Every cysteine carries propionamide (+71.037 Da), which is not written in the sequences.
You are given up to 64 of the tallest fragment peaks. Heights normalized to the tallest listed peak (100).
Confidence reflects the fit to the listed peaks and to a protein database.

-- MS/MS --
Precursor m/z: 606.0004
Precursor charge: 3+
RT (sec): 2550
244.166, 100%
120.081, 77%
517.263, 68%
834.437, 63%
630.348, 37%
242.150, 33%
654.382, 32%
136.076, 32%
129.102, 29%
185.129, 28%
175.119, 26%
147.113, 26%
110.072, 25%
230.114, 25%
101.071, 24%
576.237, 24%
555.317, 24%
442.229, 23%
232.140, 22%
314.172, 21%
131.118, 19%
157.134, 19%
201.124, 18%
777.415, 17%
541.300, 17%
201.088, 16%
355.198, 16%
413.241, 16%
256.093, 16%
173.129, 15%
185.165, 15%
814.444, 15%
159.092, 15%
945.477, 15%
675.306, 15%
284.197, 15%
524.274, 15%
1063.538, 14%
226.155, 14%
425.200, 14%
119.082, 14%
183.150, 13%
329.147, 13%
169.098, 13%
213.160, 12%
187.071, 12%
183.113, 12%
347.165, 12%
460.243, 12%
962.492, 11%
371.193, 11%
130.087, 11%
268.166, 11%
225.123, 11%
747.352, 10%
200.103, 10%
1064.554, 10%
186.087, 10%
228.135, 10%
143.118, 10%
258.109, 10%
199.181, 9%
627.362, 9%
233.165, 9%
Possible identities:
1. LQEALVVTQGFIGSEPK, almost certain, 99%
Modified residues: none; Formula: C82H134N20O26; Explained intensity: 70%; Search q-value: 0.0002; Stretches of unproven order: L1-Q2, S14-E15
Fragment matches: 101.071 Imm-Q | 120.081 Imm-F | 129.102 y(1)-H2O | 130.087 y(1)-NH3 | 147.113 y(1) | 157.134 int(AL-CO) | 173.129 int(VT-CO) | 183.113 int(VT-H2O) | 185.129 int(AL) | 185.165 int(LV-CO) | 186.087 int(QG) | 201.088 int(EA) | 201.124 int(VT) | 213.160 int(LV) | 225.123 b(2)-NH3 | 226.155 y(2)-H2O | 230.114 int(TQ) | 242.150 b(2) | 244.166 y(2) | 258.109 int(QE) | 284.197 int(ALV) | 314.172 int(EAL) | 329.147 int(QEA) | 355.198 y(3)-H2O | 371.193 b(3) | 413.241 int(EALV) | 425.200 b(4)-NH3 | 442.229 b(4) | 460.243 y(4) | 517.263 y(5) | 555.317 b(5) | 630.348 y(6) | 654.382 b(6) | 777.415 y(7) | 834.437 y(8) | 945.477 y(9)-NH3 | 962.492 y(9) | 1063.538 y(10)

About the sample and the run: Digestion: trypsin. Recorded on Q Exactive.